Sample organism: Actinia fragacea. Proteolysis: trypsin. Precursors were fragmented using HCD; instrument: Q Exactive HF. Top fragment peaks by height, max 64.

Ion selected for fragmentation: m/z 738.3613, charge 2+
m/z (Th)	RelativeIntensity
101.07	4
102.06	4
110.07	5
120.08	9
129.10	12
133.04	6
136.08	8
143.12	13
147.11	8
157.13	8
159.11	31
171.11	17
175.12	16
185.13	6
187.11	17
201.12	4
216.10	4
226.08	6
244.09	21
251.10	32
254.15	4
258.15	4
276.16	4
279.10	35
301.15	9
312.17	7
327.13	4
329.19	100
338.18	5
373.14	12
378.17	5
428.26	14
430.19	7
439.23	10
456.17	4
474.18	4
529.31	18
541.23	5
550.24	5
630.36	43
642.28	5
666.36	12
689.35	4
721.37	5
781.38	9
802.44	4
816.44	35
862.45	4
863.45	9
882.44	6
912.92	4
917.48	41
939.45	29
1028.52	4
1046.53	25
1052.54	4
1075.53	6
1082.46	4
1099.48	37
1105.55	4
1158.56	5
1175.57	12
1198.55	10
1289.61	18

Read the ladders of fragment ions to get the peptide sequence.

Precursor record: m/z 738.3613 | charge 2+ | neutral mass 1474.708 Da.

y series read C-terminus first; origin at water plus a proton (19.018):
y1 175.12: +156.10 = R
y3 329.19: +154.07 = a gap that fits G + P (order open)
y4 428.26: +99.07 = V
y5 529.31: +101.05 = T
y6 630.36: +101.05 = T
y7 816.44: +186.08 = W
y8 917.48: +101.04 = T
y9 1046.53: +129.05 = E
y10 1175.57: +129.04 = E
y11 1289.61: +114.04 = N
What is left from the last y ion to MH+: 186.11 = a gap that fits S + V (order open)

b series from the N-terminal end, starting value H+ (1.007):
b2 187.11: +186.10 = a gap that fits S + V (order open)
b3 301.15: +114.04 = N
b4 430.19: +129.04 = E

So far the sequence reads (186.10 Da)NEETWTTV(154.07 Da)R, with masses in place of the unread parts.

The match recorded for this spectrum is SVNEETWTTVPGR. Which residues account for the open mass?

- SV: calculated 186.100, observed 186.10
- PG: calculated 154.074, observed 154.07
Calculated mass 1474.705 Da; observed 1474.708 Da.

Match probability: 0.99
Interpreted peaks: imm E 102.06 | a2+ 159.11 | y1+ 175.12 | b2+ 187.11 | TV internal 201.12 | NE-CO internal 216.10 | NE-H2O internal 226.08 | NE internal 244.09 | VPG internal 254.15 | b3+ 301.15 | y3-NH3+ 312.17 | y3+ 329.19 | NEE internal 373.14 | y4+ 428.26 | b4+ 430.19 | NEET internal 474.18 | y5+ 529.31 | y6+ 630.36 | b6-H2O+ 642.28 | y7+ 816.44 | y8+ 917.48 | y9-H2O+ 1028.52 | y9+ 1046.53 | y10+ 1175.57 | y11+ 1289.61